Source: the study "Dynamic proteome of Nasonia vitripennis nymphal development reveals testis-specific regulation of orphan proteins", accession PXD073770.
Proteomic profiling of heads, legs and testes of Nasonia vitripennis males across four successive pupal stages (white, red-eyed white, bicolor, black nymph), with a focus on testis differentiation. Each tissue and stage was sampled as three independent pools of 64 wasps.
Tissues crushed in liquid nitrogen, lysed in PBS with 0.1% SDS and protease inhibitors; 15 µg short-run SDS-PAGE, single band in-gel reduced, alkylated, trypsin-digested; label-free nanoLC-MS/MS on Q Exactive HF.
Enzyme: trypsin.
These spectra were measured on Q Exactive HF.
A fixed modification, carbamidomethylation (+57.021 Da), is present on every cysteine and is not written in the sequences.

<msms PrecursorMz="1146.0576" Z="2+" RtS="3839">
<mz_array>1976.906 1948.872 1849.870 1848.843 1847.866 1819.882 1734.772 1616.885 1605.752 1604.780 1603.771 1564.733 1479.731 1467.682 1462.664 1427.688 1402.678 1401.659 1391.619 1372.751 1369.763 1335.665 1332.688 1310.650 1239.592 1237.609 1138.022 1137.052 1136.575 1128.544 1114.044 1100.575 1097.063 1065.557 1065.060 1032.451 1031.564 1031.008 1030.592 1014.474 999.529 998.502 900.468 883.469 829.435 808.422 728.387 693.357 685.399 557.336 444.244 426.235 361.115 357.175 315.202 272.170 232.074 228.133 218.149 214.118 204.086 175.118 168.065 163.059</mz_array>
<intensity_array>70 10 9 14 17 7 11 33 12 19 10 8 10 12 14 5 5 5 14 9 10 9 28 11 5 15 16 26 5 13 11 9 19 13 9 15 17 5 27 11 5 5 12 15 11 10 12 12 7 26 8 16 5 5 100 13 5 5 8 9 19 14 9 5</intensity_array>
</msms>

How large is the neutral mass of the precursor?
2290.101 Da, calculated as (m/z − 1.00728) × 2.

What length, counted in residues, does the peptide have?
The peptide has 22 residues.

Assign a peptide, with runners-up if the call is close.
{"ACELSDMDRLTVAGSGALEPAK": "99%"}

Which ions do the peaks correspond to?
218.149 -> y2; 315.202 -> y3; 444.244 -> y4; 557.336 -> y5; 829.435 -> y9; 900.468 -> y10; 999.529 -> y11; 1100.575 -> y12; 1369.763 -> y14; 808.422 -> y16^2; 232.074 -> b2; 361.115 -> b3; 1391.619 -> b12; 1462.664 -> b13; 1734.772 -> b17; 1847.866 -> b18; 1976.906 -> b19; 426.235 -> y4-H2O; 1137.052 -> p-H2O^2; 228.133 -> int VAG

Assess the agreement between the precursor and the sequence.
By calculation the m/z is 1146.0539, which means an error of +3.2 ppm.

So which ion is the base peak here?
The ion observed at m/z 315.202 is y3. It represents the last 3 residues (PAK), charge 1+.

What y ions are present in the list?
y2, y3, y4, y5, y9, y10, y11, y12, y14 and y16.

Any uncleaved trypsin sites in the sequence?
1, C-terminal to R9.